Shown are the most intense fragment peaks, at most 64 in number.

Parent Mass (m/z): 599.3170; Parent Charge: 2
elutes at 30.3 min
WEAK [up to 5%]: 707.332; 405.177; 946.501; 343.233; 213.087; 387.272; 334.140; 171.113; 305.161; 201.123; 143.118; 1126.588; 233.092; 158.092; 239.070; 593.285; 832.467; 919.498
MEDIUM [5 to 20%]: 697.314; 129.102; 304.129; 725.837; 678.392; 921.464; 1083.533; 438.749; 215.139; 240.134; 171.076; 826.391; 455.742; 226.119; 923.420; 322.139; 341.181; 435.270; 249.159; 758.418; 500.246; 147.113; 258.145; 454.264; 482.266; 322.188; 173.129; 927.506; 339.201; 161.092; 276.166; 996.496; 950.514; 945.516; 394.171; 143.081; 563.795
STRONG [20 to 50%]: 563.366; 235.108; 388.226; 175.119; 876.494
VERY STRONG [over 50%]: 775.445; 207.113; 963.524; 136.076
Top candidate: AYSTPDKIFR
Probability correct: 99%
Also possible: none
Mods: none
Molecular formula: C55H84N14O16
Theoretical neutral mass: 1196.6190 Da
Intensity explained: 69%
Cleavages seen: 9 of 9
Annotation:
y1 175.119
y2 322.188
y3 435.270
y4 563.366
y5 678.392
y6 775.445
y6 2+ 388.226
y7 876.494
y7 2+ 438.749
y8 963.524
y8 2+ 482.266
y9 1126.588
y9 2+ 563.795
b2 235.108
b3 322.139
y1-NH3 158.092
y2-NH3 305.161
y6-NH3 758.418
y8-H2O 945.516
y8-NH3 946.501
b3-H2O 304.129
b4-H2O 405.177
a2 207.113
int. PD 213.087
int. PDK 341.181
int. PDKI 454.264
imm(Y) 136.076

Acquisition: Organism(s): Homo sapiens. The peptides result from digestion with trypsin. Frag. method: HCD.